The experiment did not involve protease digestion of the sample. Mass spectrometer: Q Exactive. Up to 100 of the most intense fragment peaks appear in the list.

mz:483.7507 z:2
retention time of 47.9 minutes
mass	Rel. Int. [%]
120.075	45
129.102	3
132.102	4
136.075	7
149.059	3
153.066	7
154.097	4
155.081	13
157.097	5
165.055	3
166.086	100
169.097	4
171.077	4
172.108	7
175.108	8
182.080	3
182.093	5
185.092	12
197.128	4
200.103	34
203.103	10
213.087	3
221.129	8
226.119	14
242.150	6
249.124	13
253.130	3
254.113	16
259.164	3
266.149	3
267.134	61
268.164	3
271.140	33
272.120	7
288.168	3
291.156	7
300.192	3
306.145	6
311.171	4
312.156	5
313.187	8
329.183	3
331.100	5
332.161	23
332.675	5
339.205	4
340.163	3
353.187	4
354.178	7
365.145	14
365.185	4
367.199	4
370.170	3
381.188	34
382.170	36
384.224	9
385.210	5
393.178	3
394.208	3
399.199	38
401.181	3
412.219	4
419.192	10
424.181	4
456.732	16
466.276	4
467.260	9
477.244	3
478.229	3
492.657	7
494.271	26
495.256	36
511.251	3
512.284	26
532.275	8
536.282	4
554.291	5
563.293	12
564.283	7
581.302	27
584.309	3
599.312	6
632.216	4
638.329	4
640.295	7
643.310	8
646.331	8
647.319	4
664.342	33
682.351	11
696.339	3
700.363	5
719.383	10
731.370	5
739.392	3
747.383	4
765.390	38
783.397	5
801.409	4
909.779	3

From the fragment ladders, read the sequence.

For precursor m/z 483.7507 and charge 2+: neutral mass 965.487 Da.

b series from the N-terminal end, starting value H+ (1.007):
b2 200.103: +199.096 = a gap that may be A + Q (this step gives no order)
b3 271.140: +71.037 = A
b4 399.199: +128.059 = Q
b5 512.284: +113.085 = L/I
b6 599.312: +87.028 = S
b7 700.363: +101.051 = T
b8 801.409: +101.046 = T
MH+ minus water minus the last b ion: 147.07 = F

Together the steps give [199.096 Da]AQLSTTF, with each open stretch written as its mass. Read L as L or I.

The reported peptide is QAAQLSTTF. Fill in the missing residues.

199.096: QA, 199.096 by calculation
Total: 965.482 Da calculated, 965.487 Da from the precursor.

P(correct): 0.99
Fragment ions:
y(1) +F 166.086
y(2) +T 267.134
b(2) +QA 200.103
b(3) +A 271.140
b(4) +Q 399.199
b(5) +L 512.284
b(6) +S 599.312
b(7) +T 700.363
b(8) +T 801.409
y(2)-H2O 249.124
b(2)-H2O 182.093
b(3)-H2O 253.130
b(3)-NH3 254.113
b(4)-H2O 381.188
b(4)-NH3 382.170
b(5)-H2O 494.271
b(5)-NH3 495.256
b(6)-H2O 581.302
b(7)-H2O 682.351
b(8)-H2O 783.397
a(2) 172.108
int(TT-CO) 175.108
int(TT-H2O) 185.092
int(TT) 203.103
int(QL) 242.150
int(QLS-H2O) 311.171
int(AQL) 313.187
int(QLS) 329.183
int(AAQL) 384.224